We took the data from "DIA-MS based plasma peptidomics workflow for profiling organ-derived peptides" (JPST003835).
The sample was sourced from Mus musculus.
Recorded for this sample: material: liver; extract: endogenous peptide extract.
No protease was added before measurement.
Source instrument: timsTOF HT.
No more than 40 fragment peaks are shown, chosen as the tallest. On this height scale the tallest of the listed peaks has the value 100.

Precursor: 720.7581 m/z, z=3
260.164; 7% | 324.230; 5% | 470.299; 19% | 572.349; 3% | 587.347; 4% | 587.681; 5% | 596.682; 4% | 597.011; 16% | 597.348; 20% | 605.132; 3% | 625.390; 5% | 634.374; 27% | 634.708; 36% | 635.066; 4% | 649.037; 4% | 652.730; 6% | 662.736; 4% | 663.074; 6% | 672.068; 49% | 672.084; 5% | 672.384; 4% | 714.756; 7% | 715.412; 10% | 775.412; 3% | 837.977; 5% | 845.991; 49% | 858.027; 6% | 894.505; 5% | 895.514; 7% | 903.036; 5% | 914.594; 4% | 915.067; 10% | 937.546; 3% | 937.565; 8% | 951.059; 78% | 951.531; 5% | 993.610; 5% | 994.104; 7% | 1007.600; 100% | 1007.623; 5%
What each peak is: 260.164 (y2), 470.299 (y4), 845.991 (b14++), 894.505 (b15++), 951.059 (b16++), 1007.600 (b17++), 714.756 (prec-H2O+++), 324.230 (LPL internal)
Best hit: ADLKFRIKQKGEYLPLLQ, strong, 90%
Chemical formula: C101H166N26O26
Monoisotopic mass: 2159.2467 Da
Error: +2.7 ppm
Explained intensity: 49%
Backbone bonds with an ion: 4 of 17
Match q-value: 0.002
From protein: Ornithine transcarbamylase, mitochondrial (Otc, P11725)
Residues: 61-78
Measured neutral mass: 2159.252 Da